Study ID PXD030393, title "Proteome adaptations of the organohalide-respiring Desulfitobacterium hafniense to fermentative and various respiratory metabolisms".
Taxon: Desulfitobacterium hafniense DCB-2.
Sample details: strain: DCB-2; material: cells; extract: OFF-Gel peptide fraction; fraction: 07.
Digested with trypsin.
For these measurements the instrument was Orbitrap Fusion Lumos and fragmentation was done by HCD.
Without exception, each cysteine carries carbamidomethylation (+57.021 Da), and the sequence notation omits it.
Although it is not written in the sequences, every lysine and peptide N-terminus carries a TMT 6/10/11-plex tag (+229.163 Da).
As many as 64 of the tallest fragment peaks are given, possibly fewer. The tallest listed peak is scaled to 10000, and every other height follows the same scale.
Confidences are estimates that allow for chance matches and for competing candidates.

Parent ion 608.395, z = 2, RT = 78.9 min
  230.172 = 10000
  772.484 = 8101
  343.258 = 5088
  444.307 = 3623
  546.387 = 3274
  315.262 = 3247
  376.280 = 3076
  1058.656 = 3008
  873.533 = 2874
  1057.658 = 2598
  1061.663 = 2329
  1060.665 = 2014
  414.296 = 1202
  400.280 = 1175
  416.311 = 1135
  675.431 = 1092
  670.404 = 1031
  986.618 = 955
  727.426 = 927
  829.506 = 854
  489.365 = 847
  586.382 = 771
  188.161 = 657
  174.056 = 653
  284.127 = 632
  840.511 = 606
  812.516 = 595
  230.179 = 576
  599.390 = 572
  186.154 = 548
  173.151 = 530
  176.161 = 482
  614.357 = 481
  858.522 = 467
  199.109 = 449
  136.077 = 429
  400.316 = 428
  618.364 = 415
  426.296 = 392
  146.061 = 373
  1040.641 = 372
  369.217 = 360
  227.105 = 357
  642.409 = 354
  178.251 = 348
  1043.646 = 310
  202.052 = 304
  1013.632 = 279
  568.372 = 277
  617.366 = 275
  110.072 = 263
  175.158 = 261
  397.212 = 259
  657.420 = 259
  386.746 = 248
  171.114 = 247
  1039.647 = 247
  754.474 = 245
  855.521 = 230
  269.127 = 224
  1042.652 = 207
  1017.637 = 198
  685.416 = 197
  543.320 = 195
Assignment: LTPEGLK
How sure: 99%
Not ruled out: none close
PTMs: only the fixed ones | Monoisotopic mass: 1214.7640 Da | Intensity explained: 66% | Backbone bonds with an ion: 6 of 6 | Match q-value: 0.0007 | Source protein: ABC transporter related (Dhaf_2470, B8FU84) | Location: 503-509 | Species: Desulfitobacterium hafniense | Order not fixed by the main ion series: none
Peaks accounted for:
ion	m/z
internal GL	171.114
internal TP	199.109
internal PE	227.105
tag ion	230.172
internal PEG	284.127
a1	315.262
b1	343.258
y1	376.280
y5^2+	386.746
internal PEGL	397.212
a2	416.311
b2-H2O	426.296
b2	444.307
y2	489.365
y3	546.387
prec-H2O^2+	599.390
a4	642.409
y4-H2O	657.420
b4	670.404
y4	675.431
b5	727.426
y5-H2O	754.474
y5	772.484
a6	812.516
b6	840.511
y6-H2O	855.521
y6	873.533